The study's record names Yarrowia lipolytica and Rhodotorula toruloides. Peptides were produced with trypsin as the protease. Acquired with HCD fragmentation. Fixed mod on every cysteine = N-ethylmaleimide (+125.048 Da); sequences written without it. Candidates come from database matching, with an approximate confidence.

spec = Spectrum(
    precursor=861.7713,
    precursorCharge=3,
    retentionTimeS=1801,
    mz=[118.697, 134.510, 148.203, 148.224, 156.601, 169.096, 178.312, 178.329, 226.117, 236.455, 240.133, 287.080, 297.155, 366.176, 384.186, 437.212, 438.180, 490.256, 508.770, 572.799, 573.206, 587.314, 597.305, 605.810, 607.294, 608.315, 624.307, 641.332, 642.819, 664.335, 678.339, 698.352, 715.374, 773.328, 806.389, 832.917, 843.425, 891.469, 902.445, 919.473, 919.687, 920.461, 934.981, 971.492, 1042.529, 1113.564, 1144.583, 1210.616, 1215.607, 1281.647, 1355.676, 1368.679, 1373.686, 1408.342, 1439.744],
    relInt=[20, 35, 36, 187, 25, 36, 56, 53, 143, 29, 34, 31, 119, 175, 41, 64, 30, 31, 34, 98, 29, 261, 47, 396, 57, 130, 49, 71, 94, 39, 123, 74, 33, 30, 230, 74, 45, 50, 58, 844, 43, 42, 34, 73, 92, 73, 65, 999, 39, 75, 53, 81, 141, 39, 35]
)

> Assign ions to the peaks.
490.256: y4
587.314: y5 +P
715.374: y6 +Q
843.425: y7 +Q
971.492: y8 +Q
1042.529: y9 +A
1113.564: y10 +A
1210.616: y11 +P
605.810: y11²⁺
1281.647: y12 +A
641.332: y12²⁺
1368.679: y13 +S
1439.744: y14 +A
832.917: y16²⁺ +PQ
607.294: b5
678.339: b6 +A
806.389: b7 +Q
919.473: b8 +L
508.770: b9²⁺ +P
1144.583: b10 +Q
572.799: b10²⁺
1215.607: b11 +A
608.315: b11²⁺
1373.686: b13 +SA
934.981: b18²⁺
698.352: y6-NH3
597.305: y11-NH3²⁺
902.445: b8-NH3
642.819: b12-H2O²⁺
1355.676: b13-H2O
169.096: int. AP
226.117: int. PQ
240.133: int. APA
297.155: int. PQA
384.186: int. PQAS
624.307: int. PAAQQQ

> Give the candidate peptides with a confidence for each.
NVQHQAQLPQASAPAAQQQPSQQK
Estimated confidence: 99%
Runners-up: n/a

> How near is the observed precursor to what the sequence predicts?
Calculated m/z: 861.7723; error: -1.1 ppm.

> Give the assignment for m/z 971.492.
m/z 971.492 is assigned as y8, that is, the last 8 residues (QQQPSQQK), charge 1+.